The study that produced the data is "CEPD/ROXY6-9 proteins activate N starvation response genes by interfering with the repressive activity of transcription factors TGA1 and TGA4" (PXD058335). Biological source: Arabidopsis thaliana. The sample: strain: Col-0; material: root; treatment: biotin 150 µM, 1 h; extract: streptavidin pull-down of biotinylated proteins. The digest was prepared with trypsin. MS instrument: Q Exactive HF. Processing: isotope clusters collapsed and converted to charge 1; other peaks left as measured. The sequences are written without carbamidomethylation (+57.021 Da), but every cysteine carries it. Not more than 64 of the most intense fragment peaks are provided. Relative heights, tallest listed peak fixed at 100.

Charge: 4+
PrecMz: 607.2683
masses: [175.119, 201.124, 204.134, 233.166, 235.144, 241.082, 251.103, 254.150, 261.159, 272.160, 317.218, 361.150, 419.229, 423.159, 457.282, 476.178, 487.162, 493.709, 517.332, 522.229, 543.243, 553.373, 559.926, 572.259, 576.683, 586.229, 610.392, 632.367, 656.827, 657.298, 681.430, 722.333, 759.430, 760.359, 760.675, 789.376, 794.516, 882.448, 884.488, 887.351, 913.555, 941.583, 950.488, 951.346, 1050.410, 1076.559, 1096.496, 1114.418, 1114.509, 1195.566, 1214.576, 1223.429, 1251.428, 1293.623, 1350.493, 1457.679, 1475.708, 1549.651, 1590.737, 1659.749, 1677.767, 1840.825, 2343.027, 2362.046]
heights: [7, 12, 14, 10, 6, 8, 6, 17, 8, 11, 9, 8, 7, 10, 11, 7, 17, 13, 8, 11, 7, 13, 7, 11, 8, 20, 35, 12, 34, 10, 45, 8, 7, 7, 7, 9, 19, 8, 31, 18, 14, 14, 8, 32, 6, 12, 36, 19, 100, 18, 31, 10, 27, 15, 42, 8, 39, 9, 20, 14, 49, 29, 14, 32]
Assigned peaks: none
Rank 1: unassigned
Precursor neutral mass: 2425.044 Da